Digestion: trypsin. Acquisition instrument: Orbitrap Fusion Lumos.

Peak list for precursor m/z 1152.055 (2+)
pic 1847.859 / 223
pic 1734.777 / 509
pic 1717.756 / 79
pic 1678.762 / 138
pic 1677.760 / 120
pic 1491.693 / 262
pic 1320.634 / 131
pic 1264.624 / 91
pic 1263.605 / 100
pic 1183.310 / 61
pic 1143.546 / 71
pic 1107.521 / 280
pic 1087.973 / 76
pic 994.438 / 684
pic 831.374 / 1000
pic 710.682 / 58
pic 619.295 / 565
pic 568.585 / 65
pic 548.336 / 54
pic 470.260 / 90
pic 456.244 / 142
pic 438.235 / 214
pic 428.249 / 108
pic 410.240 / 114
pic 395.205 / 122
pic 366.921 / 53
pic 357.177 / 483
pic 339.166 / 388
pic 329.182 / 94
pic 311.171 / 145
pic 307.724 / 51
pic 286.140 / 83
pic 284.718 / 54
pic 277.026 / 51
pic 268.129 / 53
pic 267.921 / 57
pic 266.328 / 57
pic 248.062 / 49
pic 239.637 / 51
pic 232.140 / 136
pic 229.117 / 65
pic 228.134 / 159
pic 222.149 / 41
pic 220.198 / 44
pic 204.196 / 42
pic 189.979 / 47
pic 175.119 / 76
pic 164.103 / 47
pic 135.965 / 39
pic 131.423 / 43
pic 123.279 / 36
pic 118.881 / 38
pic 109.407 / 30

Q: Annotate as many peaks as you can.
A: y1 +R = 175.119; y2 +G = 232.140; y3 +Y = 395.205; y5 +SH = 619.295; y7 +PD = 831.374; y8 +Y = 994.438; y9 +I = 1107.521; y11 +GV = 1263.605; y12 +G = 1320.634; y14 +GN = 1491.693; y16 +GE = 1677.760; y17 +G = 1734.777; y18 +I = 1847.859; b2 +EV = 229.117; b3 +G = 286.140; b4 +A = 357.177; b5 +V = 456.244; y17-NH3 = 1717.756; b3-H2O = 268.129; b4-H2O = 339.166; b5-H2O = 438.235; a4 = 329.182; a5 = 428.249; p-NH3^2 = 1143.546; int VGA = 228.134; y16 M+1 = 1678.762

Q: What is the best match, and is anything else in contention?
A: EVGAVIGGEGNGGVIYPDSHYGR - firm

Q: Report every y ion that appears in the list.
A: y1, y2, y3, y5, y7, y8, y9, y11, y12, y14, y16, y17 and y18.

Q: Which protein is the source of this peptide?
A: Phosphoglucosamine mutase (glmM, A0A2D3LMN5), residues 324 to 346 (shared; other genes: 2).